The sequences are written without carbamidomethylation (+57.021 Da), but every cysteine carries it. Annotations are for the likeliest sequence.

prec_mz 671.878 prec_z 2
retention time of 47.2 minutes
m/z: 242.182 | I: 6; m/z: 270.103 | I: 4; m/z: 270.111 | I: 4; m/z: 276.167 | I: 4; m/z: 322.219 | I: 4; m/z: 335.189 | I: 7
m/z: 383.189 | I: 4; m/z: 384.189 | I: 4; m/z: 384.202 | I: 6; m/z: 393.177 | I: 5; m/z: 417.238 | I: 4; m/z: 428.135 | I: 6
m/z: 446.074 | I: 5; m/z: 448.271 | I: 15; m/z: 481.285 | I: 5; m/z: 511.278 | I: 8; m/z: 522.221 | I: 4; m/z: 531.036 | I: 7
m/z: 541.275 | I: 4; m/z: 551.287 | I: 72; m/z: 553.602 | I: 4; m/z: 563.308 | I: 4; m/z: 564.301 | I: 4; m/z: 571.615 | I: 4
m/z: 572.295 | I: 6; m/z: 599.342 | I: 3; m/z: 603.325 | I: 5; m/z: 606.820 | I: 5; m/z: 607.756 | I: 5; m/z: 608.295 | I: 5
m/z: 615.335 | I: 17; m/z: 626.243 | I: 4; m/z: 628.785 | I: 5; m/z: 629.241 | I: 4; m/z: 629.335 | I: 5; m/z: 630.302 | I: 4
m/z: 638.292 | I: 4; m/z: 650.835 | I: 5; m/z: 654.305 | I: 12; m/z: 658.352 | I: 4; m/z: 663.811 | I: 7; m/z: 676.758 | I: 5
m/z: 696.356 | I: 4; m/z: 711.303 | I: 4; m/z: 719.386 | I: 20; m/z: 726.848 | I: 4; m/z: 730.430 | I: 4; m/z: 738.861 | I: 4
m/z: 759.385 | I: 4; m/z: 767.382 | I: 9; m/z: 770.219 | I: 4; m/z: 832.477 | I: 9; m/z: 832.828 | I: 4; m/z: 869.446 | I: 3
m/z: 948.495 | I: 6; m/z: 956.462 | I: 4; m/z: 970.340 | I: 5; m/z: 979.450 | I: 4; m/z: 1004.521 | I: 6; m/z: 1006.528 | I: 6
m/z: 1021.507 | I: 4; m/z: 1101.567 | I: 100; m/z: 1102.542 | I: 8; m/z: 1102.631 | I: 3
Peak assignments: 242.182 b2, 270.103 internal PGD, 335.189 y3, 383.189 internal PGDL, 448.271 y4, 511.278 b5, 551.287 y11²⁺, 606.820 y12-NH3²⁺, 615.335 y12²⁺, 719.386 y7, 832.477 y8, 1004.521 y10, 1101.567 y11
Best match: IKPGDLGVDLTSK, 0.99
PTMs: none
Elemental formula: C59H103N15O20
Calculated mass: 1341.7504 Da
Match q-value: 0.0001
Measured neutral mass: 1341.741 Da
Termini: one end was not made by the enzyme
Stretches of unproven order: G4-D5, G7-D9, T11-K13

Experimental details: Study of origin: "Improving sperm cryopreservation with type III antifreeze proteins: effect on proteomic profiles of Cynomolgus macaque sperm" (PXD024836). Sample conditions: organism: Macaca fascicularis; material: sperm. Peptides were generated by digestion with trypsin. The instrument in this experiment was timsTOF Pro.